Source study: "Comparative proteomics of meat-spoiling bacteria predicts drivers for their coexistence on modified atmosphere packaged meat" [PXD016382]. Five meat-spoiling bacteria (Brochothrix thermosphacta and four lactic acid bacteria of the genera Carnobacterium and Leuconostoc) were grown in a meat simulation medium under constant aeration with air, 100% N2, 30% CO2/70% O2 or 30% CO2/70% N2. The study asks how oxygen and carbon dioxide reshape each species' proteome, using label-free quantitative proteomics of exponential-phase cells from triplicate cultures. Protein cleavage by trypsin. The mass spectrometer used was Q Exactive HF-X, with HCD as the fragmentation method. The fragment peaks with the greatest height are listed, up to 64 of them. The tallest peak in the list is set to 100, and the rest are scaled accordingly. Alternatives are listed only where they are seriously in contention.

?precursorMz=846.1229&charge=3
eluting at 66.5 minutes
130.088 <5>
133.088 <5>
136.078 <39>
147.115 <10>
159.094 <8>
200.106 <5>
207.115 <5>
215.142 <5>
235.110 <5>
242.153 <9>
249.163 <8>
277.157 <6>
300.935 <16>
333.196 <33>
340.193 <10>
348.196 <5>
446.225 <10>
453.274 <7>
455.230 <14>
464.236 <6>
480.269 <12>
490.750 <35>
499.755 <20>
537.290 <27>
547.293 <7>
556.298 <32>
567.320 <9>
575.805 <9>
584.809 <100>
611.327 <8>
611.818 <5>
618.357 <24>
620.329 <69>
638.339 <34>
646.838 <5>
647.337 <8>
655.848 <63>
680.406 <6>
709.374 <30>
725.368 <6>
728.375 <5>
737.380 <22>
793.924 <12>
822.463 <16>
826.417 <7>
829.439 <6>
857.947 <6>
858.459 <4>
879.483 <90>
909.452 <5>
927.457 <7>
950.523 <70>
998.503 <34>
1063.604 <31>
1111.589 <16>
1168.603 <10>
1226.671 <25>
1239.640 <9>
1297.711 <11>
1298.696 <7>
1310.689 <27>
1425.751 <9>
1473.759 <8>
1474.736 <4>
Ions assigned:
ion	m/z
y1 +K	147.12
y2 +W	333.20
y3 +F	480.27
y4 +G	537.29
y5 +T	638.34
y6 +A	709.37
y7 +L	822.46
y8 +G	879.48
y9 +A	950.52
y10 +L	1063.60
y11 +Y	1226.67
y12 +A	1297.71
b6	725.37
b7 +T	826.42
b8 +T	927.46
b8^2	464.24
b9 +A	998.50
b9^2	499.76
b10 +L	1111.59
b10^2	556.30
b11 +G	1168.60
b11^2	584.81
b12 +A	1239.64
b12^2	620.33
b13 +A	1310.69
b13^2	655.85
b14 +Y	1473.76
b14^2	737.38
b15^2 +L	793.92
b16^2 +A	829.44
b17^2 +G	857.95
y1-NH3	130.09
b8-H2O	909.45
b8-H2O^2	455.23
b9-H2O^2	490.75
b10-H2O^2	547.29
b11-H2O^2	575.81
b12-H2O^2	611.33
b12-NH3^2	611.82
b13-H2O^2	646.84
b13-NH3^2	647.34
b14-H2O^2	728.38
internal GAA	200.11
internal AY-CO	207.12
internal AY	235.11
internal ALG	242.15
internal YL-CO	249.16
internal YL	277.16
internal AYL	348.20
imm. Y	136.08
imm. W	159.09
Peptide matches:
1) RPEVNETTALGAAYLAGLATGFWK (confident)
Monoisotopic mass: 2535.3122 Da | Mass error: +13.7 ppm | Explained intensity: 90% | Observed mass: 2535.347 Da | Order not fixed by the main ion series: R1-E6